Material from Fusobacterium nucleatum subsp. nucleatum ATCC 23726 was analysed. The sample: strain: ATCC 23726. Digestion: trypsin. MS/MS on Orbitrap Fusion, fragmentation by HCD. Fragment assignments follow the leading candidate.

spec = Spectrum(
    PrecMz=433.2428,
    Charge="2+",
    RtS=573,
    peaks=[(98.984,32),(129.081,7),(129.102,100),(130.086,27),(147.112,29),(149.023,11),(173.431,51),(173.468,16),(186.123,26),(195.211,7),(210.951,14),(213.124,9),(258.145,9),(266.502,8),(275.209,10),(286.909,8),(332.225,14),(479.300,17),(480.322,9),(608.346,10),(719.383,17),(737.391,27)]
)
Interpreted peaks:
147.112: y1 +K
275.209: y2 +K
332.225: y3 +G
479.300: y4 +F
608.346: y5 +E
737.391: y6 +E
258.145: b2 +KE
719.383: b6
129.102: y1-H2O
130.086: y1-NH3
Ranking:
* KEEFGKK | very high
Mods: none | Elemental formula: C39H64N10O12 | Bonds covered: 6 of 6 | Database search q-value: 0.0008 | Organism: Fusobacterium nucleatum | Observed mass: 864.471 Da | Order not fixed by the main ion series: none